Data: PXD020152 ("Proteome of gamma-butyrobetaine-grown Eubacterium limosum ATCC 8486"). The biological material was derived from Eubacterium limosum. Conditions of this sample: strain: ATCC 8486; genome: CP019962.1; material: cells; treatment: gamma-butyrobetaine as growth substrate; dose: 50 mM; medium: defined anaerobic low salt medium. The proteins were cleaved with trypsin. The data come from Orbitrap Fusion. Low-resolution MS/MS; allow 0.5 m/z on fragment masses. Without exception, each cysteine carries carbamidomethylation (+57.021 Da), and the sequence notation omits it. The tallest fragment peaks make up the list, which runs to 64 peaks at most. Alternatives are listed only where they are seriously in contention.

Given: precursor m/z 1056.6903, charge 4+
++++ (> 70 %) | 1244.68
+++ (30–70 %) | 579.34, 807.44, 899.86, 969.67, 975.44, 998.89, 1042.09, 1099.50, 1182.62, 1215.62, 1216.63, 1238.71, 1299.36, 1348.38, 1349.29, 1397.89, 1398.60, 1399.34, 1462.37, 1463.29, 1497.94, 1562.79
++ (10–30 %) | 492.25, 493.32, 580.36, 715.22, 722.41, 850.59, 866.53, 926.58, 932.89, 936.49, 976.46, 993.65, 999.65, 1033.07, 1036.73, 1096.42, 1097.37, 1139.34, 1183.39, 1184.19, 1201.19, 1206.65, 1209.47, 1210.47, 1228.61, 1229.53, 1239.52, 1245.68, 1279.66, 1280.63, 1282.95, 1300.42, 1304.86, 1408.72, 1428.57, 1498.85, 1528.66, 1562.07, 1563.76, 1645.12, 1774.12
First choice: MYEQTAQEQTAEQQSADQKGDDDVVEAEYEEVSDDDK 0.90
Formula: C171H259N45O78S
Calculated monoisotopic mass: 4222.7404 Da
Intensity explained: 23%
Protein: Chaperone protein DnaK (dnaK, A0AAC9QTZ0)
Protein positions: 575-611
Species: Eubacterium limosum
Precursor neutral mass: 4222.732 Da
Order not fixed by the main ion series: M1-Q14, S15-V25, E26-A27, D34-K37
Ion assignments: 492.25 y4, 579.34 y5, 807.44 y7, 936.49 y8, 1099.50 y9, 1228.61 y10, 1428.57 y12, 1279.66 y23^2+, 1398.60 b25^2+, 1645.12 b29^2+, 1774.12 b31^2+, 1182.62 a10, 1210.47 b10 or y10-H2O, 580.36 y5 isotope